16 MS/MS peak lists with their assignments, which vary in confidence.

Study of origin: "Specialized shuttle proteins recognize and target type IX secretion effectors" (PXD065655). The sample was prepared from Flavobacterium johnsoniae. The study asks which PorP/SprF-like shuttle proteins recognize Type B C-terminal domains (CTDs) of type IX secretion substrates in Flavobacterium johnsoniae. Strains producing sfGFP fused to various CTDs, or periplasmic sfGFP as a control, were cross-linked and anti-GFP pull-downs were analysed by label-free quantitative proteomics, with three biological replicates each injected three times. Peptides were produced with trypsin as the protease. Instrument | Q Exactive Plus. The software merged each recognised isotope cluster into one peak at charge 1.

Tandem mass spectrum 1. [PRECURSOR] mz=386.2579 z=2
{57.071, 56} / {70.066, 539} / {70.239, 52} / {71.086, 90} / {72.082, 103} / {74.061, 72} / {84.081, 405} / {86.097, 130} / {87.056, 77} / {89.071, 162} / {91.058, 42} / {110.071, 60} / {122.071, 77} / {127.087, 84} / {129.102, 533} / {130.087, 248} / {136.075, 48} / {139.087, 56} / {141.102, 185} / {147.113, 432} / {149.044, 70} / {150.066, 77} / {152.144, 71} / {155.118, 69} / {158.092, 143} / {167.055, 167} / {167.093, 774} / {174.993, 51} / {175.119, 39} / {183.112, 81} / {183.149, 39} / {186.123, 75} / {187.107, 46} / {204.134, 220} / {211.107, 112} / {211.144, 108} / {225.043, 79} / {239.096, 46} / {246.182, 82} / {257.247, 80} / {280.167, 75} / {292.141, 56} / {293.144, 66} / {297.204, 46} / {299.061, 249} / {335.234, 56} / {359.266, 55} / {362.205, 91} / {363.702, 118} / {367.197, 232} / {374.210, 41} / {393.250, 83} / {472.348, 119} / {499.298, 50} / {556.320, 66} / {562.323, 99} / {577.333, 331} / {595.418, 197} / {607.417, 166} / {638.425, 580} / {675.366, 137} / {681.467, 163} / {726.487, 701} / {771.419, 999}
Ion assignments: 147.113 = y1 +K | 246.182 = y2 +V | 359.266 = y3 +L | 472.348 = y4 +L | 186.123 = b2 +GK | 129.102 = y1-H2O | 130.087 = y1-NH3 | 72.082 = V immonium | 84.081 = K-NH3 immonium | 86.097 = L/I immonium | 87.056 = N immonium
Suggested sequence: GKNLLVK [70%]

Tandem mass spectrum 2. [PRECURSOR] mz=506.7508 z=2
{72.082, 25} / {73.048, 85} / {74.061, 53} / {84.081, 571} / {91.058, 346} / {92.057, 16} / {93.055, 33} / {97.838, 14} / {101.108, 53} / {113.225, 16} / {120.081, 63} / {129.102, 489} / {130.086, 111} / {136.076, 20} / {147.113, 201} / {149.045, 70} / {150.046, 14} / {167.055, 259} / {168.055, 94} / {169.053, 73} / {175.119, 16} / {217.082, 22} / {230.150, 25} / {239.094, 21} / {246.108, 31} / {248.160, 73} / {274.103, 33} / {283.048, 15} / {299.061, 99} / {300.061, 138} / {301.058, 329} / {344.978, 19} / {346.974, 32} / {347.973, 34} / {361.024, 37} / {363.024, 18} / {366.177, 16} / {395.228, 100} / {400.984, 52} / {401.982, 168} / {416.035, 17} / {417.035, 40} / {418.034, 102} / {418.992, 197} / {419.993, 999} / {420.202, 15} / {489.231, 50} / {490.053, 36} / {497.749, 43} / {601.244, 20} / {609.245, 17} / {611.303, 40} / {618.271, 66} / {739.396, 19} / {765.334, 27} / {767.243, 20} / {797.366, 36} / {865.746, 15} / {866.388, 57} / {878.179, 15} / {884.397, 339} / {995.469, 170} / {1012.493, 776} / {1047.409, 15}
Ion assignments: 147.113 = y1 +K | 248.160 = y2 +T | 395.228 = y3 +F | 611.303 = y5 +TD | 797.366 = y6 +E(cam) | 884.397 = y7 +S | 618.271 = b5 | 765.334 = b6 +F | 866.388 = b7 +T | 129.102 = y1-H2O | 130.086 = y1-NH3 | 230.150 = y2-H2O | 601.244 = b5-NH3 | 101.108 = a1 | 497.749 = precursor-H2O++ | 1012.493 = precursor | 74.061 = T immonium | 84.081 = K-NH3 immonium | 120.081 = F immonium
Suggested sequence: KSE(cam)TDFTK [75%]

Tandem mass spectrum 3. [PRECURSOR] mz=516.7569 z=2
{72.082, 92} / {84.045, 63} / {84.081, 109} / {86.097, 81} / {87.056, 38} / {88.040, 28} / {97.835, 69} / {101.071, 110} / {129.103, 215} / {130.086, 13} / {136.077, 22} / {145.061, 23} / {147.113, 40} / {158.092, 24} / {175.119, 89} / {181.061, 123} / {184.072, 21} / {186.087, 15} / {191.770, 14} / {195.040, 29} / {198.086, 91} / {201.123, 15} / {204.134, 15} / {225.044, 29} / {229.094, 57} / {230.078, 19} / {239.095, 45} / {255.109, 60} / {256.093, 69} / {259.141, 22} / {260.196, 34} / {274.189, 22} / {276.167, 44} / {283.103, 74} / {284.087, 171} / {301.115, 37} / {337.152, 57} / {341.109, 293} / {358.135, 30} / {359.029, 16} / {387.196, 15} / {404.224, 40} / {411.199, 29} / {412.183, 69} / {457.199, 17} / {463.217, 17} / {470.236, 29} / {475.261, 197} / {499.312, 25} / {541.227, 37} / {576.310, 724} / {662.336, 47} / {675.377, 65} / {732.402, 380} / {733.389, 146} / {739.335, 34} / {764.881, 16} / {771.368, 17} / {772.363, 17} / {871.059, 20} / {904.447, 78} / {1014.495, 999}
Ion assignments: 175.119 = y1 +R | 276.167 = y2 +T | 404.224 = y3 +Q | 475.261 = y4 +A | 576.310 = y5 +T | 675.377 = y6 +V | 732.402 = y7 +G | 904.447 = y8 +D(cam) | 301.115 = b2 +QD(cam) | 358.135 = b3 +G | 457.199 = b4 +V | 158.092 = y1-NH3 | 259.141 = y2-NH3 | 387.196 = y3-NH3 | 283.103 = b2-H2O | 284.087 = b2-NH3 | 341.109 = b3-NH3 | 541.227 = b5-NH3 | 739.335 = b7-H2O | 101.071 = a1 | 201.123 = int. VT | 230.078 = int. D(cam)G | 72.082 = V immonium | 84.045 = Q-NH3 immonium
Suggested sequence: QD(cam)GVTAQTR [90%]
Mods: carbamidomethylation on D2
Formula: C40H69N15O17
Matched intensity: 49%
Protein: Peptidase family M1 (SAMN05444388_101750, A0A1M5H924)
Residues whose order the peaks leave open: none

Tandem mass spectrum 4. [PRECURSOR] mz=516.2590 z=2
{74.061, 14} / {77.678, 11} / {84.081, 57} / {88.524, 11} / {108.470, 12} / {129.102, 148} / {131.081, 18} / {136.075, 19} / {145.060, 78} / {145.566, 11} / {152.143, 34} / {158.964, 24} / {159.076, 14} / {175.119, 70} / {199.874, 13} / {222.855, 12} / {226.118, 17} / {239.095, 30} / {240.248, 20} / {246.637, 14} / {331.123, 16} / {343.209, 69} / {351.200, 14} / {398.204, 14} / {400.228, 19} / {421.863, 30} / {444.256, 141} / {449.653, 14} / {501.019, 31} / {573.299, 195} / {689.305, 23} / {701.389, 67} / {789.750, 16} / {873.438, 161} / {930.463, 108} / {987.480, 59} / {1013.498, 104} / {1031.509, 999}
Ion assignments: 175.119 = y1 +R | 343.209 = y3 +PA | 444.256 = y4 +T | 573.299 = y5 +E | 701.389 = y6 +K | 351.200 = y6++ | 873.438 = y7 +D(cam) | 930.463 = y8 +G | 159.076 = b2 +TG | 331.123 = b3 +D(cam) | 689.305 = b6 +KET | 74.061 = a1 | 131.081 = a2 | 1031.509 = precursor | 84.081 = K-NH3 immonium
Suggested sequence: TGD(cam)KETPAR [85%]
Mods: carbamidomethylation on D3
Formula: C41H70N14O17
Matched intensity: 73%
Residues whose order the peaks leave open: P7-A8

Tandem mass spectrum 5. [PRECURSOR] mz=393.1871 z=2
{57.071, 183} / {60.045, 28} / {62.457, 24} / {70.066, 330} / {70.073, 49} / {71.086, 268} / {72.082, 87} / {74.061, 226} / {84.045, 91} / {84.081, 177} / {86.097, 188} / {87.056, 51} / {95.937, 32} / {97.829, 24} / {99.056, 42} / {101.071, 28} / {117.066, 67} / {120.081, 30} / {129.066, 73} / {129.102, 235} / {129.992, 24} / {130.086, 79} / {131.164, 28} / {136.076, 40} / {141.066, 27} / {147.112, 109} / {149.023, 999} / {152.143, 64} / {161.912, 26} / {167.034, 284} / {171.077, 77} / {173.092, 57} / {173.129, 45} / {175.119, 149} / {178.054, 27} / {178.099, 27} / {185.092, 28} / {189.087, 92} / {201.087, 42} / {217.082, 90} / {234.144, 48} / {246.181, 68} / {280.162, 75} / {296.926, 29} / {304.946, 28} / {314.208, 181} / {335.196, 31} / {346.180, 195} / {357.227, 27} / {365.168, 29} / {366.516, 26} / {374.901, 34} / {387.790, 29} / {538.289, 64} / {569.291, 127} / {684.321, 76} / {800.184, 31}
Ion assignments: 147.112 = y1 +K | 234.144 = y2 +S | 335.196 = y3 +T | 569.291 = y5 +SF | 684.321 = y6 +D | 217.082 = b2 +TD | 129.102 = y1-H2O | 130.086 = y1-NH3 | 74.061 = a1 | 189.087 = a2 | 60.045 = S immonium | 84.081 = K-NH3 immonium | 120.081 = F immonium
Suggested sequence: TDSFTSK [80%]

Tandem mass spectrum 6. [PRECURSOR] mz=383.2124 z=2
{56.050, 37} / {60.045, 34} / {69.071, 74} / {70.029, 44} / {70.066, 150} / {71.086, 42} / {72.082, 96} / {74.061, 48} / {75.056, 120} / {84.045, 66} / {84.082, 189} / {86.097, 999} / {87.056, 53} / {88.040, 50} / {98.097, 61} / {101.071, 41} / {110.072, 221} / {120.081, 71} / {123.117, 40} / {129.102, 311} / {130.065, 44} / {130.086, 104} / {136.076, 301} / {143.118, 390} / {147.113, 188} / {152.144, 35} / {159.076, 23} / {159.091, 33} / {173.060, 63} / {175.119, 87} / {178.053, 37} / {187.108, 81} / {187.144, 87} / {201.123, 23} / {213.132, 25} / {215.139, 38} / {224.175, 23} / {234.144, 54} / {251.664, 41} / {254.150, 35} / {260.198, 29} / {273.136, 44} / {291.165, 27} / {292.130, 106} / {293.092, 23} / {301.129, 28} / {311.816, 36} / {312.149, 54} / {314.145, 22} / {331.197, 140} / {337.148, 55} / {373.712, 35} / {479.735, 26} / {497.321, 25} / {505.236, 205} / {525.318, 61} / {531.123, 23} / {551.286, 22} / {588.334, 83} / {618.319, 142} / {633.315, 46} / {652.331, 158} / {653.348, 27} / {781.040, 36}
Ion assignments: 147.113 = y1 +K | 234.144 = y2 +S | 291.165 = y3 +G | 551.286 = y5 +M(ox)L | 652.331 = y6 +T | 215.139 = b2 +IT | 129.102 = y1-H2O | 130.086 = y1-NH3 | 588.334 = y6-CH4SO | 187.144 = a2 | 60.045 = S immonium | 74.061 = T immonium | 84.082 = K-NH3 immonium | 86.097 = L/I immonium
Suggested sequence: ITM(ox)LGSK [75%]

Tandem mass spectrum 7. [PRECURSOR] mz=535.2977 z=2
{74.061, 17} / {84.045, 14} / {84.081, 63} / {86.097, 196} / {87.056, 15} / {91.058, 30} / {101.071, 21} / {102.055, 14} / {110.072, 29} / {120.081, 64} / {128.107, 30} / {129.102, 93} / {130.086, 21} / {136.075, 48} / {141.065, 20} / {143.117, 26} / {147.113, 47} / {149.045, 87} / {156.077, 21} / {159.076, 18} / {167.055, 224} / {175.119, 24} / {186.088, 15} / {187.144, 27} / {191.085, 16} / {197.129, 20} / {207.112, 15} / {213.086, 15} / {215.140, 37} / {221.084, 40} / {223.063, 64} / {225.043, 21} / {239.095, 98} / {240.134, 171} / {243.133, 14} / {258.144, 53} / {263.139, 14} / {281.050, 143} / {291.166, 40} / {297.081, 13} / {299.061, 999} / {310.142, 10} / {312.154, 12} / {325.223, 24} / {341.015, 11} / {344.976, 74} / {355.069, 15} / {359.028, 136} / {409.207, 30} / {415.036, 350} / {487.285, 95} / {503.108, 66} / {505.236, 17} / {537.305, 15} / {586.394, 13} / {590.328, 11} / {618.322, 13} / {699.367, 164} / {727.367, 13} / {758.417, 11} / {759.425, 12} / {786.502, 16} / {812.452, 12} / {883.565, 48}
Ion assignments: 291.166 = y2 +K(cam)S | 487.285 = y4 +PV | 699.367 = y6 +PD | 812.452 = y7 +L | 159.076 = b2 +GT | 258.144 = b3 +V | 141.065 = b2-H2O | 240.134 = b3-H2O | 74.061 = T immonium | 86.097 = L/I immonium
Suggested sequence: GTVLPDPVK(cam)S [70%]

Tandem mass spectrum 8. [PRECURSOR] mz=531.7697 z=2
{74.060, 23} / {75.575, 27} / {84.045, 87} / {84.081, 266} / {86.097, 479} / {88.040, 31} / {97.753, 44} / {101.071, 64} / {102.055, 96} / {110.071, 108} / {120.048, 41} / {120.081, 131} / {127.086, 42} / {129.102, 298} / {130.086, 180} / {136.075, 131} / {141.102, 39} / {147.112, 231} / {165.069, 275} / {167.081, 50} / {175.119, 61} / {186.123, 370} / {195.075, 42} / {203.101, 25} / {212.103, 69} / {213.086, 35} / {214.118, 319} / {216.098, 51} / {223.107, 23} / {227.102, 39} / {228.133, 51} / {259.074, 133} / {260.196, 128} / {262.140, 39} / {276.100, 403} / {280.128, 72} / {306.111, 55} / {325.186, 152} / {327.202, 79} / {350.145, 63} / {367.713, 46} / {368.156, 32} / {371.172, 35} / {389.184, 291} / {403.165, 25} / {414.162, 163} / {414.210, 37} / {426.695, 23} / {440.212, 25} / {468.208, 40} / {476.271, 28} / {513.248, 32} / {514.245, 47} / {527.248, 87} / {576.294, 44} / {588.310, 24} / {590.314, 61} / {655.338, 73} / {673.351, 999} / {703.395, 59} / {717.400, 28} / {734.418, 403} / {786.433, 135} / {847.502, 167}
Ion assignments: 147.112 = y1 +K | 260.196 = y2 +L | 576.294 = y6 | 673.351 = y7 +P | 786.433 = y8 +L | 276.100 = b2 +M(ox)Q | 389.184 = b3 +L | 129.102 = y1-H2O | 130.086 = y1-NH3 | 655.338 = y7-H2O | 212.103 = b2-CH4SO | 259.074 = b2-NH3 | 325.186 = b3-CH4SO | 371.172 = b3-H2O | 120.048 = a1 | 414.162 = int. PGGSD | 527.248 = int. PGGSDL | 84.045 = Q-NH3 immonium | 84.081 = K-NH3 immonium | 86.097 = L/I immonium | 88.040 = D immonium | 101.071 = Q immonium
Suggested sequence: M(ox)QLPGGSDLK at M+1 [99%]
Mods: oxidation on M1
Formula: C44H76N12O16S
Matched intensity: 57%
Residues whose order the peaks leave open: M1-Q2, G5-D8

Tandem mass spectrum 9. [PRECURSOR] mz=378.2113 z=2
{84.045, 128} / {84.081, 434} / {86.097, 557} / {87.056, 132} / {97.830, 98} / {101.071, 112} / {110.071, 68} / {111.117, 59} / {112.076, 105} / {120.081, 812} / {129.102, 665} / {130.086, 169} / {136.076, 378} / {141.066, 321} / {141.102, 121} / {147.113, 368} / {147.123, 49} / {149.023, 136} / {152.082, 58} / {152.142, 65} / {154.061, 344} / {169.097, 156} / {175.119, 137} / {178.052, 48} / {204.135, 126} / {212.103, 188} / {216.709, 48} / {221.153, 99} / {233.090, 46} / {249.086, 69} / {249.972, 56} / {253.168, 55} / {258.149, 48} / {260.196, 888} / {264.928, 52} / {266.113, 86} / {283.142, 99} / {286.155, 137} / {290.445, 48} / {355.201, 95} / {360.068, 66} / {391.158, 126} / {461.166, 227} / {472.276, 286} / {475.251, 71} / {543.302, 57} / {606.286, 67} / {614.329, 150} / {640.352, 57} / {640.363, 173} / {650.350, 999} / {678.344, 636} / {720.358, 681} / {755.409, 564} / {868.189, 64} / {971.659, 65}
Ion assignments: 147.113 = y1 +K | 260.196 = y2 +L | 472.276 = y4 +PD | 640.363 = y6 +PA | 212.103 = b2 +NP | 283.142 = b3 +A | 129.102 = y1-H2O | 130.086 = y1-NH3 | 266.113 = b3-NH3 | 87.056 = a1 | 84.081 = K-NH3 immonium | 86.097 = L/I immonium
Suggested sequence: NPAPDLK at M+1 [99%]
Mods: none
Formula: C33H55N9O11
Matched intensity: 34%
Residues whose order the peaks leave open: P4-D5

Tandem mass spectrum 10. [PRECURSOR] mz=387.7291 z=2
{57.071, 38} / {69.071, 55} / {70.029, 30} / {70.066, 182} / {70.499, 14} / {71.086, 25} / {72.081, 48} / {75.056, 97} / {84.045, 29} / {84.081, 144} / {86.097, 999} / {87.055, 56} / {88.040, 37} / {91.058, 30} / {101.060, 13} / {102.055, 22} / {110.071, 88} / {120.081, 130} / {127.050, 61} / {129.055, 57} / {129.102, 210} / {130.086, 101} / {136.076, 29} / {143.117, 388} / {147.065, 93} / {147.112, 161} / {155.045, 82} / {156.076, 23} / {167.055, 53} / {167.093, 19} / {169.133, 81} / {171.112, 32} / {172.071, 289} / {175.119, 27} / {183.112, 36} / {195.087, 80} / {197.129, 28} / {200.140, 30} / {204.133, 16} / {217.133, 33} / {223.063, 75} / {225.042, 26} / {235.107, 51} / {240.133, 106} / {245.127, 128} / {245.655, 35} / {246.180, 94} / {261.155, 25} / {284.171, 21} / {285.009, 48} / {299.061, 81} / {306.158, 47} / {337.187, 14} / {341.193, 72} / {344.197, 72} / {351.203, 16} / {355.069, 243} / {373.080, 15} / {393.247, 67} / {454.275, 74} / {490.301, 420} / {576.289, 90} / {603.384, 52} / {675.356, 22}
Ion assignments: 147.112 = y1 +K | 246.180 = y2 +V | 393.247 = y3 +F | 490.301 = y4 +P | 245.655 = y4++ | 603.384 = y5 +I | 172.071 = b2 +GN | 129.102 = y1-H2O | 130.086 = y1-NH3 | 155.045 = b2-NH3 | 217.133 = int. PF-CO | 245.127 = int. PF | 344.197 = int. PFV | 70.066 = P immonium | 72.081 = V immonium | 84.081 = K-NH3 immonium | 86.097 = L/I immonium | 87.055 = N immonium | 120.081 = F immonium
Suggested sequence: GNIPFVK [98%]
Mods: none
Formula: C37H59N9O9
Matched intensity: 56%
Protein: beta-N-acetylhexosaminidase (SAMN05444388_102368, A0A1M5J3F4)
Residues whose order the peaks leave open: G1-N2

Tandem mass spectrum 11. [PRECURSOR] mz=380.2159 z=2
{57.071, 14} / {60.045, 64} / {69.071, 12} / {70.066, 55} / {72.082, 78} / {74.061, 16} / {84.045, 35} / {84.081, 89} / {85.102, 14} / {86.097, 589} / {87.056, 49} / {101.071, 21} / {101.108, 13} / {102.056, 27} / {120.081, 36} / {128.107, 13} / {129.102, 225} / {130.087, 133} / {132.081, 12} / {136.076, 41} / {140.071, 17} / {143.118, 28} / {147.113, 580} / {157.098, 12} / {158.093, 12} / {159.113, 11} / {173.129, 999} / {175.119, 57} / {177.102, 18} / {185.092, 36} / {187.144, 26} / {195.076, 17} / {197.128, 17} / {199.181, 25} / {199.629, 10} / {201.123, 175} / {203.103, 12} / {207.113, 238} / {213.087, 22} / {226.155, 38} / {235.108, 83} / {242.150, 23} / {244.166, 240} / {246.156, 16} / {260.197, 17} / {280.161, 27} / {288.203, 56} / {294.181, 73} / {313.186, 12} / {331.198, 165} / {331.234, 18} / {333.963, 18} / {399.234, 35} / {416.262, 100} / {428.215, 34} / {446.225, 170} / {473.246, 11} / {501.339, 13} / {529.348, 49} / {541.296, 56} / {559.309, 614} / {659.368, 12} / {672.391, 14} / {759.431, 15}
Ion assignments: 147.113 = y1 +K | 244.166 = y2 +P | 331.198 = y3 +S | 446.225 = y4 +D | 559.309 = y5 +I | 280.161 = y5++ | 672.391 = y6 +L | 201.123 = b2 +SL | 129.102 = y1-H2O | 130.087 = y1-NH3 | 226.155 = y2-H2O | 313.186 = y3-H2O | 428.215 = y4-H2O | 541.296 = y5-H2O | 60.045 = a1 | 173.129 = a2 | 157.098 = int. SP-CO | 185.092 = int. SP | 70.066 = P immonium | 84.081 = K-NH3 immonium | 86.097 = L/I immonium | 101.108 = K immonium
Suggested sequence: SLIDSPK [99%]
Mods: none
Formula: C33H58N8O12
Matched intensity: 75%
Residues whose order the peaks leave open: none

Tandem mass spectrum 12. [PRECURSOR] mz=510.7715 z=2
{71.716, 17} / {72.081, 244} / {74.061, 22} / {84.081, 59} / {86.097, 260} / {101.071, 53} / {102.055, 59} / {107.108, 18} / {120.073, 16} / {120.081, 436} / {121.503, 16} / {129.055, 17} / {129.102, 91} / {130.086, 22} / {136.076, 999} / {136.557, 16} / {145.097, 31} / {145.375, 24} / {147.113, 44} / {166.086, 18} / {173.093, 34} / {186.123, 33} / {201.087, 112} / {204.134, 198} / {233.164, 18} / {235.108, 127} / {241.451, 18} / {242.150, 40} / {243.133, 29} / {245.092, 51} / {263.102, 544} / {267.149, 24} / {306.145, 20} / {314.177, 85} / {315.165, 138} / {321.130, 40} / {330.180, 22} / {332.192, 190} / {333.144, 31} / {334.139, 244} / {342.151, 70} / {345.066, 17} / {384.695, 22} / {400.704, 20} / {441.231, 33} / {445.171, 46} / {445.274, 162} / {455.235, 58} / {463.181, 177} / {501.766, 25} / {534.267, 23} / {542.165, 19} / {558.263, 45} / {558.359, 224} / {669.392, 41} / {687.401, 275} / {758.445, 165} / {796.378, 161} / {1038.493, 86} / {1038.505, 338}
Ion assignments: 147.113 = y1 +K | 204.134 = y2 +G | 332.192 = y3 +Q | 445.274 = y4 +L | 558.359 = y5 +L | 687.401 = y6 +E | 758.445 = y7 +A | 263.102 = b2 +(fo)-AY | 334.139 = b3 +A | 463.181 = b4 +E | 129.102 = y1-H2O | 130.086 = y1-NH3 | 186.123 = y2-H2O | 315.165 = y3-NH3 | 669.392 = y6-H2O | 245.092 = b2-H2O | 445.171 = b4-H2O | 235.108 = a2 | 306.145 = a3 | 501.766 = precursor-H2O++ | 173.093 = int. AE-CO | 201.087 = int. AE | 242.150 = int. LQ | 243.133 = int. EL | 84.081 = K-NH3 immonium | 86.097 = L/I immonium | 101.071 = Q immonium | 102.055 = E immonium | 136.076 = Y immonium
Suggested sequence: (fo)-AYAELLQGK [85%]
Mods: formylation on the N-terminus
Formula: C46H73N11O15
Matched intensity: 69%
Residues whose order the peaks leave open: A1-Y2

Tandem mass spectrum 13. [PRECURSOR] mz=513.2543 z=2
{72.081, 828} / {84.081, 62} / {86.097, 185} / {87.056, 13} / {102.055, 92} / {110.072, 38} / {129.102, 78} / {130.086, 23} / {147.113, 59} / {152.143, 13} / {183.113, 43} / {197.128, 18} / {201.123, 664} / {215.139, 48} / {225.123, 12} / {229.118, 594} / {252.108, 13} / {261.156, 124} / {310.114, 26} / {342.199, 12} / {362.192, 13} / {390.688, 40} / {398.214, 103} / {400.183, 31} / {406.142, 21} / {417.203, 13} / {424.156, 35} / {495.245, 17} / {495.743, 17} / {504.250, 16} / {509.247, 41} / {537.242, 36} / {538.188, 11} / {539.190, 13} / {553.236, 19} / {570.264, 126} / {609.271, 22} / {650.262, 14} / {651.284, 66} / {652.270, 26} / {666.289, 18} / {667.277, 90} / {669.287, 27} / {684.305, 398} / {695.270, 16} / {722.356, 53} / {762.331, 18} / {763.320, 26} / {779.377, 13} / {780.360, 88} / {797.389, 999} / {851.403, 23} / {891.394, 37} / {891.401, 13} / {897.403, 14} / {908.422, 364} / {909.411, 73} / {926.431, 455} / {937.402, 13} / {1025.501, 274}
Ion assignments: 147.113 = y1 +K | 261.156 = y2 +N | 398.214 = y3 +H | 570.264 = y4 +D(cam) | 684.305 = y5 +N | 797.389 = y6 +L | 926.431 = y7 +E | 229.118 = b2 +VE | 342.199 = b3 +L | 129.102 = y1-H2O | 130.086 = y1-NH3 | 553.236 = y4-NH3 | 666.289 = y5-H2O | 667.277 = y5-NH3 | 779.377 = y6-H2O | 780.360 = y6-NH3 | 390.688 = y6-NH3++ | 908.422 = y7-H2O | 909.411 = y7-NH3 | 201.123 = a2 | 504.250 = precursor-H2O++ | 1025.501 = precursor | 252.108 = int. HN | 310.114 = int. D(cam)H | 400.183 = int. LND(cam) | 424.156 = int. ND(cam)H | 537.242 = int. LND(cam)H | 72.081 = V immonium | 84.081 = K-NH3 immonium | 86.097 = L/I immonium | 87.056 = N immonium | 102.055 = E immonium | 110.072 = H immonium
Suggested sequence: VELND(cam)HNK [75%]

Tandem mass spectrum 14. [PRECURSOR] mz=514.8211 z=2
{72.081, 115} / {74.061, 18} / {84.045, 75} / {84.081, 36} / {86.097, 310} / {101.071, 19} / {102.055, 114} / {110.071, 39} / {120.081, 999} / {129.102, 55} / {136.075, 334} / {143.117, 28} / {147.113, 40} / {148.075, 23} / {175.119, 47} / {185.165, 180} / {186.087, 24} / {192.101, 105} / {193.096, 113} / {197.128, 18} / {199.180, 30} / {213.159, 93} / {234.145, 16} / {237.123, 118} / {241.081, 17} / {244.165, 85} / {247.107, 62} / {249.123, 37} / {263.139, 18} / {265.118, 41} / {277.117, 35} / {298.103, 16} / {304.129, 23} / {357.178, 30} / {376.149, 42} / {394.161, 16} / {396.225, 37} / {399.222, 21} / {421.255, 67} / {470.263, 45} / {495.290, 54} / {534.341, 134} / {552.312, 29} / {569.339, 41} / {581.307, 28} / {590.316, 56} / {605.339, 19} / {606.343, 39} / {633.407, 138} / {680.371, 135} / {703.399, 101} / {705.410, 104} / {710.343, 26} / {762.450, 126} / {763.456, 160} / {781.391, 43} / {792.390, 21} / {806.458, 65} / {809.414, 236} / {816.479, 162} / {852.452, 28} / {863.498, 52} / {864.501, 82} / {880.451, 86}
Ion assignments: 147.113 = y1 +K | 234.145 = y2 +S | 590.316 = y5 +D(cam)AL | 703.399 = y6 +I | 816.479 = y7 +I | 213.159 = b2 +VI | 129.102 = y1-H2O | 185.165 = a2 | 72.081 = V immonium | 84.081 = K-NH3 immonium | 86.097 = L/I immonium
Suggested sequence: VIIID(cam)ALSK [70%]

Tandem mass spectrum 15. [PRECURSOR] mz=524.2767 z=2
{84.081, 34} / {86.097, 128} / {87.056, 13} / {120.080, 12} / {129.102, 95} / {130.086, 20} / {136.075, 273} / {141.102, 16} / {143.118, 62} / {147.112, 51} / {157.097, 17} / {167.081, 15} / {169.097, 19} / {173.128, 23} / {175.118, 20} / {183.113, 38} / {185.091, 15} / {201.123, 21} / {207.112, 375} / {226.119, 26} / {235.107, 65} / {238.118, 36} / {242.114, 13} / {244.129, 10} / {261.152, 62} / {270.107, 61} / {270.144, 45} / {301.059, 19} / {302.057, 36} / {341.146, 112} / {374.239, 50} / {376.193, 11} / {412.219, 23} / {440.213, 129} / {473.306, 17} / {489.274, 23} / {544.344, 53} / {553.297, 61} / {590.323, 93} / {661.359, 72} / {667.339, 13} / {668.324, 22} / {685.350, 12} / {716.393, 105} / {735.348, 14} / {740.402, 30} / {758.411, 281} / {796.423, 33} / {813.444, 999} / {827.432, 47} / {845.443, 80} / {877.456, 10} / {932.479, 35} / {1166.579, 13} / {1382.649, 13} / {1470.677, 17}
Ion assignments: 147.112 = y1 +K | 261.152 = y2 +N | 374.239 = y3 +L | 473.306 = y4 +V | 544.344 = y5 +A | 716.393 = y6 +D(cam) | 813.444 = y7 +P | 235.107 = b2 +AY | 129.102 = y1-H2O | 130.086 = y1-NH3 | 244.129 = y2-NH3 | 796.423 = y7-NH3 | 207.112 = a2 | 242.114 = int. PD(cam)-CO | 270.107 = int. PD(cam) | 341.146 = int. PD(cam)A | 440.213 = int. PD(cam)AV | 553.297 = int. PD(cam)AVL | 667.339 = int. PD(cam)AVLN | 84.081 = K-NH3 immonium | 86.097 = L/I immonium | 87.056 = N immonium | 136.075 = Y immonium
Suggested sequence: AYPD(cam)AVLNK [90%]
Mods: carbamidomethylation on D4
Formula: C47H74N12O15
Matched intensity: 69%
Residues whose order the peaks leave open: A1-Y2

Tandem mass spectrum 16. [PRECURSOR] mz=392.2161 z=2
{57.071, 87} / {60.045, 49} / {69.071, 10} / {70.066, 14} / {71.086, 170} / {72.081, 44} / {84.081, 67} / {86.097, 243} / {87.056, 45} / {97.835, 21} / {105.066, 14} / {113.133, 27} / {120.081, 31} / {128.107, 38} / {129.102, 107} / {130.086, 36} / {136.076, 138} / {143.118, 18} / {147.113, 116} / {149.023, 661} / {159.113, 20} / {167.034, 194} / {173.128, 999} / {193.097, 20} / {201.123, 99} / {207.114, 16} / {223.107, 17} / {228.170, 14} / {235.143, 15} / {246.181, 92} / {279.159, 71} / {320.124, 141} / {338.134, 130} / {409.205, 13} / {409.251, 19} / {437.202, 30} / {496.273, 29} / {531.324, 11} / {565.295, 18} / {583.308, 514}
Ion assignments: 147.113 = y1 +K | 246.181 = y2 +V | 496.273 = y4 +SY | 583.308 = y5 +S | 201.123 = b2 +SI | 129.102 = y1-H2O | 130.086 = y1-NH3 | 228.170 = y2-H2O | 565.295 = y5-H2O | 60.045 = a1 | 173.128 = a2 | 320.124 = int. SSY-H2O | 338.134 = int. SSY | 437.202 = int. SSYV | 72.081 = V immonium | 84.081 = K-NH3 immonium | 86.097 = L/I immonium | 136.076 = Y immonium
Suggested sequence: SISSYVK [98%]
Mods: none
Formula: C35H58N8O12
Matched intensity: 65%
Peptide ends: one end was not made by the enzyme
Residues whose order the peaks leave open: S1-I2, S4-Y5